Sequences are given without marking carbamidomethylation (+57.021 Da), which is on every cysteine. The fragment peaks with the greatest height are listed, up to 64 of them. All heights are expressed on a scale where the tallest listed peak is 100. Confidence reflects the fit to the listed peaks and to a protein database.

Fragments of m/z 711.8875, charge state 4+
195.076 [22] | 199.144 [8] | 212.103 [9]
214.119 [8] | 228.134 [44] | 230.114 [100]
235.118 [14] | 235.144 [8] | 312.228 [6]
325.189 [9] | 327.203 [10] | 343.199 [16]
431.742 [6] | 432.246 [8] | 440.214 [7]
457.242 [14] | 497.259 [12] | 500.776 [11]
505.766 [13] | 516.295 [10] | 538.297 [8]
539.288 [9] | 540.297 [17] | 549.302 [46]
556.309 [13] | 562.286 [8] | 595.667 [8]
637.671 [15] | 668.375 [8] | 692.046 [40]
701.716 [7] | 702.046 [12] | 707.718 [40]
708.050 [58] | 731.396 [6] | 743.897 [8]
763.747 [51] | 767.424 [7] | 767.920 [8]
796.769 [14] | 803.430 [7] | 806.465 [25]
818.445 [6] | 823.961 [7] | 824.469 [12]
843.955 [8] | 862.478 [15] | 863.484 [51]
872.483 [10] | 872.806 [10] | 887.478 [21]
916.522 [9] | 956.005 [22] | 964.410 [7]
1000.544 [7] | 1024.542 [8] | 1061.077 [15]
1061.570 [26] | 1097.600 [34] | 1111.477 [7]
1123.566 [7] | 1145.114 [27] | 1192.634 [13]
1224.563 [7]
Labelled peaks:
- 212.103: b2-H2O
- 214.119: int. NV
- 228.134: int. LN
- 230.114: b2
- 235.118: int. PH
- 325.189: b3-H2O
- 327.203: int. LNV
- 343.199: b3
- 432.246: y8++
- 440.214: b4-NH3
- 457.242: b4
- 497.259: y4
- 500.776: y9++
- 516.295: int. PAPLH
- 538.297: b5-H2O
- 539.288: b5-NH3
- 549.302: y10++
- 556.309: b5
- 637.671: y17+++
- 707.718: y19+++
- 708.050: y19+++ iso1
- 731.396: y20+++
- 743.897: y13++
- 763.747: y21+++
- 796.769: y22+++
- 806.465: y7
- 843.955: y15++
- 863.484: y8
- 872.483: y24+++
- 887.478: y16++
- 916.522: b9-H2O
- 956.005: y17++
- 1000.544: y9
- 1061.077: y19++
- 1061.570: y19++ iso1
- 1097.600: y10
- 1145.114: y21++
Potential peptides:
1) TQLNVPAPLHSTVLFEPHGPLVHANR: 0.99
Modifications: none
Chemical formula: C129H202N38O35
Calculated monoisotopic mass: 2843.5195 Da
Matched intensity: 74%
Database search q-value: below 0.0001
From protein: PrkA AAA domain-containing protein (MXAN_4046, Q1D548)
Organism: Myxococcus xanthus

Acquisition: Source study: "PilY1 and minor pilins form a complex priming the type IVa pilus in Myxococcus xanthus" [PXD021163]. The sample material stems from Myxococcus xanthus DK 1622. Sample details: strain: DK1622 derivative. Proteolytic enzyme: trypsin. Run on Q Exactive.